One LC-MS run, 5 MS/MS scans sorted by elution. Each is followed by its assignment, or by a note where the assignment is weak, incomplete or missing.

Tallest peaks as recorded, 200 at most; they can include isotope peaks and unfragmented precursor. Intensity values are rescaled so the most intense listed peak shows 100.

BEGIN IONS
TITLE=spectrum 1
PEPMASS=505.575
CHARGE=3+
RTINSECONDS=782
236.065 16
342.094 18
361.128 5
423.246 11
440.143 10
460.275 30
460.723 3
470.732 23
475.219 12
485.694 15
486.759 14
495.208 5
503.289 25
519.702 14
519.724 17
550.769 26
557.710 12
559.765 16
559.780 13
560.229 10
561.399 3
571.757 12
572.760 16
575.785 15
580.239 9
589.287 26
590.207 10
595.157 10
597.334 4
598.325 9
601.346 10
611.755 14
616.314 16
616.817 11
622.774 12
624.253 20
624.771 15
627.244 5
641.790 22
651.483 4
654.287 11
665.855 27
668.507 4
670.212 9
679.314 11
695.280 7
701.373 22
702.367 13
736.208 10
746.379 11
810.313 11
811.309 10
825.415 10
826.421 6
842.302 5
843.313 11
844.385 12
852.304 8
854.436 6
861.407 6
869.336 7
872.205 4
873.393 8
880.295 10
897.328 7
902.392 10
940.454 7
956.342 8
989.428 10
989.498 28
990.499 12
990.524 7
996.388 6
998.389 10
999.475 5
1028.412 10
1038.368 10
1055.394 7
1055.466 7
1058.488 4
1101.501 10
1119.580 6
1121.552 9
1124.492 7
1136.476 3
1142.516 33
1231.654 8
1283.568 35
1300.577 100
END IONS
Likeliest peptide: TIGTSDDNNHDVVK
Conf.: 99%
Could also be: none found
Formula: C61H99N19O26 | Bonds covered: 7 of 13
Fragment assignments: 460.275 [y4] | 597.334 [y5] | 825.415 [y7] | 940.454 [y8] | 470.732 [y8^2+] | 1055.466 [y9] | 1142.516 [y10] | 571.757 [y10^2+] | 1300.577 [y12] | 519.724 [y9-NH3^2+] | 1124.492 [y10-H2O] | 1283.568 [y12-NH3] | 641.790 [y12-H2O^2+] | 519.702 [b10-NH3^2+] | 826.421 [y7 isotope]

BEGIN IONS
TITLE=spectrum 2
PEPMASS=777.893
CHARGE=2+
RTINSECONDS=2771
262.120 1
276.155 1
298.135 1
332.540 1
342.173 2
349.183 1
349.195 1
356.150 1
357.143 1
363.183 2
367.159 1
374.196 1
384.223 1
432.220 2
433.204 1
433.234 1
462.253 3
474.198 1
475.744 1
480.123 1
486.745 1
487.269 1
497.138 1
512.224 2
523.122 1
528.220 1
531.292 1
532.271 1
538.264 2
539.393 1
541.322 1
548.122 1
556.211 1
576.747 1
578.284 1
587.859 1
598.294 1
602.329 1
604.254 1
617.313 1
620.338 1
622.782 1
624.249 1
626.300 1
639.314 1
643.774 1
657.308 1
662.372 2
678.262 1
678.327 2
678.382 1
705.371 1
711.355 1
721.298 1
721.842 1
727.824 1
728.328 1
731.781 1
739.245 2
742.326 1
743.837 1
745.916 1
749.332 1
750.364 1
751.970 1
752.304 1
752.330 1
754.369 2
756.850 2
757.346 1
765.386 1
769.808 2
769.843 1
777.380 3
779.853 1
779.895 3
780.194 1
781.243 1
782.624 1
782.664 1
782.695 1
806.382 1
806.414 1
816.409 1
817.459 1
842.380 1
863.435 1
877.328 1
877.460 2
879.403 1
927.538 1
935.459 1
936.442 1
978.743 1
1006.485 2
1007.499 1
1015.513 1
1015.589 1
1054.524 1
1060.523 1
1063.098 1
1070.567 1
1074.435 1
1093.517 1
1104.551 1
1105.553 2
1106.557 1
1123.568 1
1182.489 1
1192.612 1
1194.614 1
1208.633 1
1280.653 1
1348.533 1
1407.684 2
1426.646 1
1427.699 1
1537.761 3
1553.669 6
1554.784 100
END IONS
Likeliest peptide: KGYTVAWATDVSEK
Conf.: 90%
Could also be: none found
Formula: C70H107N17O23 | Bonds covered: 9 of 13
Fragment assignments: 276.155 [y2] | 363.183 [y3] | 462.253 [y4] | 678.327 [y6] | 935.459 [y8] | 1006.485 [y9] | 1105.553 [y10] | 349.183 [b3] | 620.338 [b6] | 806.414 [b7] | 877.460 [b8] | 1093.517 [b10] | 1192.612 [b11] | 432.220 [b4-H2O] | 433.204 [b4-NH3] | 531.292 [b5-H2O] | 532.271 [b5-NH3] | 602.329 [b6-H2O] | 538.264 [b10-H2O^2+] | 1106.557 [y10 isotope]

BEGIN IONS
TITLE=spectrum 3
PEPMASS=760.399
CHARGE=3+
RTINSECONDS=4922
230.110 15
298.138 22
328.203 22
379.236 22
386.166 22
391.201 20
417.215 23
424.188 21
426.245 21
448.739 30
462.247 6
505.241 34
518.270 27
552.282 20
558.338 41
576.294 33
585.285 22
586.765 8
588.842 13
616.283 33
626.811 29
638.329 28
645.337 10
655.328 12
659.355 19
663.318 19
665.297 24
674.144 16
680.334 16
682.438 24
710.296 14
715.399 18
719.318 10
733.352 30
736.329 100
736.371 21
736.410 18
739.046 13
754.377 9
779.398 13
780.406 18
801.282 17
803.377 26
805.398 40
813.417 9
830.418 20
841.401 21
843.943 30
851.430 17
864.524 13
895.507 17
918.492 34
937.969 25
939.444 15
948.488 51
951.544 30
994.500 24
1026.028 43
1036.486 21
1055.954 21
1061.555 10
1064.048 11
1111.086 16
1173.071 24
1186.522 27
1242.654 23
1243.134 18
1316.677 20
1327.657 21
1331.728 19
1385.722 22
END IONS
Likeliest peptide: FISGFQVLNPDLVIC[+57.0215]NLDSK
Conf.: 90%
Could also be: none found
Formula: C103H163N25O31S | Bonds covered: 9 of 19
Fragment assignments: 462.247 [y4] | 576.294 [y5] | 736.329 [y6] | 948.488 [y8] | 1061.555 [y9] | 937.969 [y16^2+] | 552.282 [b5] | 680.334 [b6] | 779.398 [b7] | 663.318 [b6-NH3] | 754.377 [p-H2O^3+]

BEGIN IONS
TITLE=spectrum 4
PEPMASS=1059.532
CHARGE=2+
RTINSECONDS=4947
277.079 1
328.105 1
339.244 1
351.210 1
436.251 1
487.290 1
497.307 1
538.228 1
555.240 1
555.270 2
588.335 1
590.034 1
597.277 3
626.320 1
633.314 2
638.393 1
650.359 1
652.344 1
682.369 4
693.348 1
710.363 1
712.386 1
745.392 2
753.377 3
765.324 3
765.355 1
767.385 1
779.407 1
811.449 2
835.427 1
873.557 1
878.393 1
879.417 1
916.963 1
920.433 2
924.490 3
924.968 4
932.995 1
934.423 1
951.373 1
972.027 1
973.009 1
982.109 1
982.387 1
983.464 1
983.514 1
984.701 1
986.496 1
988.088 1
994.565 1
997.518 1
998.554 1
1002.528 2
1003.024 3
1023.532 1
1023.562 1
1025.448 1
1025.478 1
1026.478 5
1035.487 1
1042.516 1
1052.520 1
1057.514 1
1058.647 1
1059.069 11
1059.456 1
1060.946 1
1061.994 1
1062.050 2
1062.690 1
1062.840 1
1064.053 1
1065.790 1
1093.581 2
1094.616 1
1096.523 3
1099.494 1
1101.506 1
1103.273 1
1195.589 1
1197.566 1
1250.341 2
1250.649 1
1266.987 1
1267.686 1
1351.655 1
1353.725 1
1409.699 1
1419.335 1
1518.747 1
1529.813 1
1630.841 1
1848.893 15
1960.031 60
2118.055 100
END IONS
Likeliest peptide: VGLPDDIGGVVAFLC[+57.0215]TEEAR
Conf.: 90%
Could also be: none found
Formula: C92H148N24O31S | Bonds covered: 9 of 19
Fragment assignments: 765.324 [y6] | 878.393 [y7] | 1025.478 [y8] | 1096.523 [y9] | 1195.589 [y10] | 1351.655 [y12] | 1848.893 [y17] | 597.277 [b6] | 710.363 [b7] | 767.385 [b8] | 1093.581 [b12] | 1353.725 [b14] | 2118.055 [p]

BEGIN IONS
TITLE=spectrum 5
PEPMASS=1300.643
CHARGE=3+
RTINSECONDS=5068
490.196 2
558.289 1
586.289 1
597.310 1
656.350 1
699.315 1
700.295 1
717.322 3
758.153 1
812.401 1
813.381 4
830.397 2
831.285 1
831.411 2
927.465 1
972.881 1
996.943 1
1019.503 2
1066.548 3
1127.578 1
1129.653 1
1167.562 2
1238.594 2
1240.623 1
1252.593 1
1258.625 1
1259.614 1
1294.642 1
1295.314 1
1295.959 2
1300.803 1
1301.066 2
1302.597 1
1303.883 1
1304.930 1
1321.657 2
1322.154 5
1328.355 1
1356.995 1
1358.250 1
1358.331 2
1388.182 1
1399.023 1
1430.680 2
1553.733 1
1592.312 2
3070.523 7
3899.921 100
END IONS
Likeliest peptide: LNAASEMLPLSMPNWNSIHPFAPVEQAEGYITMLK
Conf.: 60%
Could also be: none found
Fragment assignments: 1321.657 [y23^2+] | 1430.680 [y25^2+] | 3070.523 [y27] | 1592.312 [y28^2+] | 586.289 [b6] | 717.322 [b7] | 830.397 [b8] | 927.465 [b9] | 1127.578 [b11] | 1258.625 [b12] | 699.315 [b7-H2O] | 700.295 [b7-NH3] | 812.401 [b8-H2O] | 813.381 [b8-NH3] | 1240.623 [b12-H2O] | 1167.562 [b21-NH3^2+] | 558.289 [a6] | 1294.642 [p-H2O^3+] | 3899.921 [p] | 1322.154 [y23^2+ isotope]

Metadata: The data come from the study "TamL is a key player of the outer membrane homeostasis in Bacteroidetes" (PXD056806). The sample is from Flavobacterium johnsoniae. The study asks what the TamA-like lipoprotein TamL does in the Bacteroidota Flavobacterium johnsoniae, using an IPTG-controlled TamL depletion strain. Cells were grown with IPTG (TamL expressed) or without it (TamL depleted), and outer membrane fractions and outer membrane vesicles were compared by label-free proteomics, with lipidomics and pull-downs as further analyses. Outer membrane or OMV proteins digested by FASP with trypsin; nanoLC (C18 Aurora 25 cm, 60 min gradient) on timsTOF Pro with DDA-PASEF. Conditions of this sample: medium: CYE medium. Enzymatic digestion was performed using trypsin. The mass spectrometer was timsTOF Pro.